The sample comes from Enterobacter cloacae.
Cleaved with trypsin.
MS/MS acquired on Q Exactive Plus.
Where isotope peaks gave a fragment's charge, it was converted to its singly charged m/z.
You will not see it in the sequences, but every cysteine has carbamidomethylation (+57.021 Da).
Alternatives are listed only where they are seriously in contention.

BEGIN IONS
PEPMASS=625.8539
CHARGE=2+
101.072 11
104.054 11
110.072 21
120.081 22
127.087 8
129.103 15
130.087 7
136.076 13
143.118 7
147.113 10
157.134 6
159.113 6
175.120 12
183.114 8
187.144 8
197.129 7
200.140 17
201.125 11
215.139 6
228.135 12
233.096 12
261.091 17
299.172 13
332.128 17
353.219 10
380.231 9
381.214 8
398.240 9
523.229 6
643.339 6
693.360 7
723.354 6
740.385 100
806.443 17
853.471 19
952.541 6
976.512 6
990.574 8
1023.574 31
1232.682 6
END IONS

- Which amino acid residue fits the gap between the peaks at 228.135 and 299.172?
  A residue mass of 71.037, that of alanine (A), matches the observed gap of 71.037.

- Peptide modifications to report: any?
  No reportable modification.

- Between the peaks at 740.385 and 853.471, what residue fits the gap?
  The gap amounts to 113.086; the matching residue is leucine or isoleucine (L/I) at residue mass 113.084.

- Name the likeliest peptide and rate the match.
  QVAVIPGPAWGR, 99%

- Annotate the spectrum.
  101.072: a1
175.120: y1
200.140: a2
228.135: b2
299.172: b3
380.231: b4-H2O
381.214: b4-NH3
398.240: b4
643.339: y6
723.354: y7-NH3
740.385: y7
853.471: y8
952.541: y9
1023.574: y10

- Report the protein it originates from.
  oligopeptidase A (prlC, A0A7H8UBZ1), residues 583 to 594.